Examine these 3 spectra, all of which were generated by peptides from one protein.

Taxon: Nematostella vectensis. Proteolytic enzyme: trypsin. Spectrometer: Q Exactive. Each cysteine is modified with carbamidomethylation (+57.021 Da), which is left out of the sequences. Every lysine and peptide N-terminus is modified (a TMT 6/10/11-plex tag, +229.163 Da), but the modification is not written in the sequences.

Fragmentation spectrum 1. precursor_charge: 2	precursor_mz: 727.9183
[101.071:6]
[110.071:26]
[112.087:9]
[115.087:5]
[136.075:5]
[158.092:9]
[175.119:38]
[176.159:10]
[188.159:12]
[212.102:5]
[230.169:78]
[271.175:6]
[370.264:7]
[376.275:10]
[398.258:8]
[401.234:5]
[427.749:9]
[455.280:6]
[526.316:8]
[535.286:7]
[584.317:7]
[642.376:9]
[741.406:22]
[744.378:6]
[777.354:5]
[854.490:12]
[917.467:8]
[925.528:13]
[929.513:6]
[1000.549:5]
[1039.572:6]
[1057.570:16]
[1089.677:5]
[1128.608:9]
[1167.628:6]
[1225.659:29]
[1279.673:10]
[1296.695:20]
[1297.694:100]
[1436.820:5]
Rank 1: PAGATNLANQLR
Confidence: 99%
Peaks accounted for: immonium Q = 101.071 | immonium R-NH3 = 112.087 | y1-NH3 = 158.092 | y1 = 175.119 | intact tag = 230.169 | y2-NH3 = 271.175 | a2 = 370.264 | b2 = 398.258 | b3 = 455.280 | b4 = 526.316 | y5-NH3 = 584.317 | b6 = 741.406 | b7 = 854.490 | b8 = 925.528 | y8 = 929.513 | y9 = 1000.549 | b9 = 1039.572 | y10 = 1057.570 | y11 = 1128.608 | b10 = 1167.628

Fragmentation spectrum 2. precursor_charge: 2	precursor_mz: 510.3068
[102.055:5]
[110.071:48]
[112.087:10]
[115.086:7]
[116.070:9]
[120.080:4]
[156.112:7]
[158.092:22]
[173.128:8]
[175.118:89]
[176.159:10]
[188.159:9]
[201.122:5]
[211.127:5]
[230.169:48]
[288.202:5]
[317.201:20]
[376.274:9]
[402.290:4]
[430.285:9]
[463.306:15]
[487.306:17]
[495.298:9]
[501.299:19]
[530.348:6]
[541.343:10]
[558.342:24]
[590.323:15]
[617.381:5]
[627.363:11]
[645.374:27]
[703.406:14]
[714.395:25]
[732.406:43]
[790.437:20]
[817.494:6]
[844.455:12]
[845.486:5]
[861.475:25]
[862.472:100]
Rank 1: SLGASSLR
Confidence: 99%
Peaks accounted for: immonium R-NH3 = 112.087 | y1-NH3 = 158.092 | internal SL-CO = 173.128 | y1 = 175.118 | internal SL = 201.122 | intact tag = 230.169 | y2 = 288.202 | b1 = 317.201 | a2 = 402.290 | b2 = 430.285 | b3 = 487.306 | prec-H2O++ = 501.299 | a4 = 530.348 | b4 = 558.342 | y6 = 590.323 | a5 = 617.381 | b5-H2O = 627.363 | b5 = 645.374 | y7 = 703.406 | b6-H2O = 714.395 | b6 = 732.406 | a7 = 817.494 | b7 = 845.486

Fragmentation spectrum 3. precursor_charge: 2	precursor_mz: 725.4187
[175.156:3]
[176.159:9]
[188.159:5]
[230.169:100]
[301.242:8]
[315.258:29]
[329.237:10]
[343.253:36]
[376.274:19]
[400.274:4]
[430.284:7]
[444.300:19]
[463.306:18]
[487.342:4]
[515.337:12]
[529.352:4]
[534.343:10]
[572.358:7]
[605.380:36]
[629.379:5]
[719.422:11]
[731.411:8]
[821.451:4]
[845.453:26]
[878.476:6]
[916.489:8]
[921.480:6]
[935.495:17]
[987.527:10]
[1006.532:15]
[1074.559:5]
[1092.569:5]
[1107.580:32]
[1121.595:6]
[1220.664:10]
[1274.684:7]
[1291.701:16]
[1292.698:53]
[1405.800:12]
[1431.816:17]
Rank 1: ITAGGTDAASK
Confidence: 99%
Peaks accounted for: intact tag = 230.169 | a1 = 315.258 | b1 = 343.253 | y1 = 376.274 | b2 = 444.300 | y2 = 463.306 | a3 = 487.342 | b3 = 515.337 | y3 = 534.343 | b4 = 572.358 | y4 = 605.380 | b5 = 629.379 | y6 = 821.451 | b7 = 845.453 | y7 = 878.476 | b8 = 916.489 | y8 = 935.495 | b9 = 987.527 | y9 = 1006.532 | b10 = 1074.559 | y10 = 1107.580

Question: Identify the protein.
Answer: Uncharacterized protein (NEMVEDRAFT_v1g207976, A7S7G8).

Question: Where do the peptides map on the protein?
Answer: ITAGGTDAASK (225-235), SLGASSLR (427-434), PAGATNLANQLR (491-502).

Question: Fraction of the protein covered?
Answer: Sequence coverage is 4% (31 of 801 residues).